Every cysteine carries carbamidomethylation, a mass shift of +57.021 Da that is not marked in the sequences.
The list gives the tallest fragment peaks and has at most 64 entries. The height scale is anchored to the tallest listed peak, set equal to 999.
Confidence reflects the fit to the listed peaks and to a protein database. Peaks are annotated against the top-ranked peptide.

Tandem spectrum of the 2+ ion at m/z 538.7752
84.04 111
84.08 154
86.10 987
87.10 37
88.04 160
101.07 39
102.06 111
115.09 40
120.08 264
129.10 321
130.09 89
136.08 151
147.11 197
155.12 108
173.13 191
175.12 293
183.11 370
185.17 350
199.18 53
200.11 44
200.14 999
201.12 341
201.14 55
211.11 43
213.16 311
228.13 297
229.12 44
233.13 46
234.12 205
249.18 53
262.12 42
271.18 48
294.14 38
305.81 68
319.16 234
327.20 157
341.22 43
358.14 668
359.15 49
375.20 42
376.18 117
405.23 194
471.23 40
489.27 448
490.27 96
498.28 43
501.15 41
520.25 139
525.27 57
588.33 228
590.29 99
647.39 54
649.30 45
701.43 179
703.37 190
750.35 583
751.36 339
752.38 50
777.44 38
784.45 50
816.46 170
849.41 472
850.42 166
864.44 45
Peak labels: 101.07 is a1 | 129.10 is y1-H2O | 147.11 is y1 | 200.14 is a2 | 211.11 is b2-NH3 | 228.13 is b2 | 327.20 is b3 | 376.18 is y3 | 590.29 is y5 | 701.43 is b6 | 750.35 is y6 | 751.36 is y6+i | 816.46 is b7 | 849.41 is y7 | 850.42 is y7+i
Rank 1: KVVCVDDNK (0.95)
PTMs: only the fixed ones | Elemental formula: C44H77N13O16S | Calculated monoisotopic mass: 1075.5332 Da | Mass error: +2.5 ppm | Bond coverage: 6 of 8 | Source protein: A disintegrin and metalloproteinase with thrombospondin motifs 9 (ADAMTS9, Q9P2N4) | Protein positions: 1579-1587 | Measured neutral mass: 1075.536 Da

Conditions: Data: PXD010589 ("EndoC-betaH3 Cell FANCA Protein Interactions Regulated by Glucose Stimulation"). Sample species: Homo sapiens. Sample details: strain: EndoC-betaH3; material: cell lysate immunoprecipitate; treatment: glucose 5 mM; extract: co-immunoprecipitation eluate, in-gel digest. Expect fragment mass errors of up to 0.5 m/z.